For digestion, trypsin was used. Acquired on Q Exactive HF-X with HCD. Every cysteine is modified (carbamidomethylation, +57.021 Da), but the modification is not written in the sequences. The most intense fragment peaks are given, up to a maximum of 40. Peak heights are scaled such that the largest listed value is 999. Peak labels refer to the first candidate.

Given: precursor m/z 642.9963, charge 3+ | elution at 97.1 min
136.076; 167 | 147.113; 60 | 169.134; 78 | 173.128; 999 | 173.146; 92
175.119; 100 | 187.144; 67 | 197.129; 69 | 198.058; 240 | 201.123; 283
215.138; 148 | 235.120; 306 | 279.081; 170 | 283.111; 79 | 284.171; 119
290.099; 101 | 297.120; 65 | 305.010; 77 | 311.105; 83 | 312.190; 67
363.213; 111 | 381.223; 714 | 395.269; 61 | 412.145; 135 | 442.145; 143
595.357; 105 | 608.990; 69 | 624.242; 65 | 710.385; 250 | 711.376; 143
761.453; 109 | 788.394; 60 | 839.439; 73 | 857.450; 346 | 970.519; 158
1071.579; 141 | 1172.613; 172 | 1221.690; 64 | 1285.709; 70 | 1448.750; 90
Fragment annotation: 147.113 is y1, 284.171 is y2, 381.223 is y3, 595.357 is y5, 710.385 is y6, 857.450 is y7, 970.519 is y8, 1071.579 is y9, 1172.613 is y10, 1285.709 is y11, 1448.750 is y12, 201.123 is b2, 363.213 is y3-H2O, 839.439 is y7-H2O, 624.242 is b5-H2O, 173.128 is a2, 187.144 is internal LT-CO, 197.129 is internal LT-H2O, 215.138 is internal LT, 235.120 is internal PH, 279.081 is internal MM[Oxidation], 283.111 is internal M[Oxidation]Y-CO, 311.105 is internal M[Oxidation]Y, 312.190 is internal TLP, 442.145 is internal MM[Oxidation]Y, 136.076 is imm(Y)
What it could be:
1. SIMM[Oxidation]YLTTLFDTLPHK - 50%
2. SIM[Oxidation]MYLTTLFDTLPHK - 50%
The doubt is over which residue is modified.